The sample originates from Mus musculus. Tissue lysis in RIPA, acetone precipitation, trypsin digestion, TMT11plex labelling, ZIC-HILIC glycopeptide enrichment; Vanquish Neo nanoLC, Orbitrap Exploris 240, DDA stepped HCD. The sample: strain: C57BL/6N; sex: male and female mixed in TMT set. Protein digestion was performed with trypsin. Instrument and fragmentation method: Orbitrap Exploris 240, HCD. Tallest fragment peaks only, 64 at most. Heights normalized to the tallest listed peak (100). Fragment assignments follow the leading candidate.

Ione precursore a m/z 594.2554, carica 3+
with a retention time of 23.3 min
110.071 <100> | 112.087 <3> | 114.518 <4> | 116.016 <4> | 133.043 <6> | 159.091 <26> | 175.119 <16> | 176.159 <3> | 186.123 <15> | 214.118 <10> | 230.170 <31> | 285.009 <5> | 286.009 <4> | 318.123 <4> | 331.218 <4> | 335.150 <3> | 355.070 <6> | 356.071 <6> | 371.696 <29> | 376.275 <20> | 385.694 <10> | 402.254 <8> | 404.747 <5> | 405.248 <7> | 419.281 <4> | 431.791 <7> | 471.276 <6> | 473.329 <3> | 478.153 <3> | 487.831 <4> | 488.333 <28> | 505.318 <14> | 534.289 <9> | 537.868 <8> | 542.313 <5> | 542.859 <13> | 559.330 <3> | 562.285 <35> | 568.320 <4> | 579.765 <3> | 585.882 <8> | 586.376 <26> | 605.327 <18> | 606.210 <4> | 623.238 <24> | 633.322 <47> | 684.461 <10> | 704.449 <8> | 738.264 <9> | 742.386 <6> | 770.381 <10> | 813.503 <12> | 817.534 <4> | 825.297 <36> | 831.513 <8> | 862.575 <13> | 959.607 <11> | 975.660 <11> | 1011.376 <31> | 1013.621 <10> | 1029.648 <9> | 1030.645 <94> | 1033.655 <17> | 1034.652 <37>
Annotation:
- 110.071: Imm-H
- 633.322: b4
- 825.297: y6
- 562.285: b3
- 230.170: intact tag
- 1011.376: y7
- 159.091: Imm-W
- 623.238: y4
- 605.327: a4
- 175.119: y1
- 385.694: b5++
- 770.381: b5
- 534.289: a3
- 738.264: y5
- 402.254: b2
- 133.043: Imm-C(cam)
- 742.386: a5
- 318.123: y2-NH3
- 606.210: y4-NH3
- 331.218: b1
- 335.150: y2
- 579.765: b8++
- 478.153: y3-NH3
- 112.087: Imm-R-NH3
Proposed sequence: (tmt)-TAC(cam)AHWSDQC(cam)C(cam)R
Certainty: 0.99
Modifications: a TMT 6/10/11-plex tag on the N-terminus, carbamidomethylation on C3, carbamidomethylation on C10 and carbamidomethylation on C11
Calculated monoisotopic mass: 1779.7442 Da
Precursor error: +0.1 ppm
Cleavages seen: 10 of 11
Taxon: Mus musculus
Neutral mass: 1779.744 Da